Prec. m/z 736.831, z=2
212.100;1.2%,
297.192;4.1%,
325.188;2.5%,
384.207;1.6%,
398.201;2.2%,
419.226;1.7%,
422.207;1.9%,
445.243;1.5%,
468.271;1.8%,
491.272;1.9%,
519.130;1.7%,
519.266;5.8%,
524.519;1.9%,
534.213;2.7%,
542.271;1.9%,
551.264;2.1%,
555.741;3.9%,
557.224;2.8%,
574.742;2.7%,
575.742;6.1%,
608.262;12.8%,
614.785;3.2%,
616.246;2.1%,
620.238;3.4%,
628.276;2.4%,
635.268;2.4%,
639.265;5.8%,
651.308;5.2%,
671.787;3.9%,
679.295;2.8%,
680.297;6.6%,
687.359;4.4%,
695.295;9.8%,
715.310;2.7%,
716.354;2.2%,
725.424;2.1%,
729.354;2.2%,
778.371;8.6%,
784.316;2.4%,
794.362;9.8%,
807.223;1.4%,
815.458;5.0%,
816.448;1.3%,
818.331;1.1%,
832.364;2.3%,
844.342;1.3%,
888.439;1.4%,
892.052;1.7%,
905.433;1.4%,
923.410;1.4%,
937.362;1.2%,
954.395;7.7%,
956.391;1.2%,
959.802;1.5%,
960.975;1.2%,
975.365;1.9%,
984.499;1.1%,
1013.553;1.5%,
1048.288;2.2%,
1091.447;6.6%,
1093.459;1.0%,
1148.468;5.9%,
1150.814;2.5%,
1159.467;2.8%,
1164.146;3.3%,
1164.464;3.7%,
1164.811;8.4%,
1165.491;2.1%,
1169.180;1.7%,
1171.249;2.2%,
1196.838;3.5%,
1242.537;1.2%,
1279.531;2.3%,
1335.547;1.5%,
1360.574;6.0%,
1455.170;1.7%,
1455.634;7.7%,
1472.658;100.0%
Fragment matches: 297.192 a3 | 325.188 b3 | 491.272 a5 | 519.266 b5 | 534.213 y5-NH3 | 555.741 b11++ | 574.742 y11++ | 608.262 y6 | 679.295 b6 | 695.295 y7 | 778.371 b7 | 794.362 y8 | 937.362 y9-NH3 | 954.395 y9 | 1091.447 y10 | 1093.459 b11-NH3 | 1148.468 y11 | 1472.658 p
Best candidate: [Delta:H(2)C(2)]-IGQGHC[Carbamidomethyl]VSGMGMGR
Chance of being right: 55%
Alternative assignments: none close

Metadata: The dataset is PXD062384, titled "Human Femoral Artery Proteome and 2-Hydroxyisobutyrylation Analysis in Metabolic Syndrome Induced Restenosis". Species of origin: Homo sapiens. The protein sample was treated with trypsin for digestion. Mass spectrometer: timsTOF Pro. Peaks come from MaxQuant's processed lists, in which most multiply charged fragments are given as 1+.